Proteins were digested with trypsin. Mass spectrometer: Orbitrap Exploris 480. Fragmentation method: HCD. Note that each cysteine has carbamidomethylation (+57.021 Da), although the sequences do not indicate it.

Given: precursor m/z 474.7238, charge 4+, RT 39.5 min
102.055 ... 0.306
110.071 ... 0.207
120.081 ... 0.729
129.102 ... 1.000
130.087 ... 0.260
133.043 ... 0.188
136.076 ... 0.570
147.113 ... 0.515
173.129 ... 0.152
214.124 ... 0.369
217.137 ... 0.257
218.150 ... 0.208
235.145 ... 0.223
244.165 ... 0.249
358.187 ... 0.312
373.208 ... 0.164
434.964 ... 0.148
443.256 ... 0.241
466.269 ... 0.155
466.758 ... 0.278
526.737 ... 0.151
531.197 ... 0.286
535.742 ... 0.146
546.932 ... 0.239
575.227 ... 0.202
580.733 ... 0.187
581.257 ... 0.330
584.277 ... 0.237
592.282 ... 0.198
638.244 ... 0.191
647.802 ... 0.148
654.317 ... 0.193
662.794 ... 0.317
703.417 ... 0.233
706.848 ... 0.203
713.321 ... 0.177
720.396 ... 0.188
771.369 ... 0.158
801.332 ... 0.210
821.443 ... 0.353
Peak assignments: 147.113 (y1), 218.150 (y2), 535.742 (y9(2+)), 592.282 (y10(2+)), 358.187 (b3), 584.277 (b5), 713.321 (b6), 129.102 (y1-H2O), 130.087 (y1-NH3), 647.802 (y11-H2O(2+)), 526.737 (b9-NH3(2+)), 102.055 (immonium E), 110.071 (immonium H)
Putative peptide: NRSPEEIENHDLDEAK
Confidence in the match: high
Formula: C77H122N24O32 | Calculated mass: 1894.8657 Da | Matched intensity: 36% | Neutral mass: 1894.866 Da | Order not fixed by the main ion series: N1-S3, P4-E5, E8-E14